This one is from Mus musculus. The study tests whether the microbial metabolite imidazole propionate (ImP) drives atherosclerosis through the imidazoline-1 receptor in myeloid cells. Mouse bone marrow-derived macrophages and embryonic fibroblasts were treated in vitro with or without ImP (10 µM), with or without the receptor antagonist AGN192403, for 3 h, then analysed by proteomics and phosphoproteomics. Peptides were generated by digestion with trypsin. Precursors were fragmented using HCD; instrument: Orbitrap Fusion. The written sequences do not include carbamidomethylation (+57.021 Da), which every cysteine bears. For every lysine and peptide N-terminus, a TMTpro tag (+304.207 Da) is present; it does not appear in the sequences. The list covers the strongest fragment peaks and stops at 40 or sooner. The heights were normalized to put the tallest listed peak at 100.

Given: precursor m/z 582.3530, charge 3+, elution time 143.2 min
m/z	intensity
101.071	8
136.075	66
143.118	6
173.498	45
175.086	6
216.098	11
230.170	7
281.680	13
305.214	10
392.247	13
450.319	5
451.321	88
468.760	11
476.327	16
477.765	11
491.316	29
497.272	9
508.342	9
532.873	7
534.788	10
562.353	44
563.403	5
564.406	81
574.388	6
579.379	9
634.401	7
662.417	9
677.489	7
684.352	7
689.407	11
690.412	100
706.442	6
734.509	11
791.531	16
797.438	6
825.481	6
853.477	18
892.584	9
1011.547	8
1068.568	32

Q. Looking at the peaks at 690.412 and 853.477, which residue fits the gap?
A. Difference 163.065, in line with tyrosine (Y) (residue mass 163.063).

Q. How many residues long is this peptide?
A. The peptide is 11 residues long.

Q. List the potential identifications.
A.
1) SVAQYTGGIIK (99%)

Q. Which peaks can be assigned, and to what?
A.
690.412	b4
451.321	y1
564.406	y2
136.075	immonium Y
562.353	b3
1068.568	b8
491.316	b2
853.477	b5
791.531	y5
392.247	b1
216.098	int. TGG
734.509	y4
305.214	intact tag
662.417	a4
892.584	y6
1011.547	b7
101.071	immonium Q
677.489	y3
825.481	a5

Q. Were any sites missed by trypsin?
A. None present.

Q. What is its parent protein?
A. Mitochondrial-processing peptidase subunit alpha (Pmpca, Q9DC61), residues 288 to 298.

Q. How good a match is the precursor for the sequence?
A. Calculation gives m/z 582.3533, hence an error of -0.5 ppm.

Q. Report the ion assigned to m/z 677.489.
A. The signal at m/z 677.489 corresponds to y3, namely the last 3 residues (IIK), charge 1+.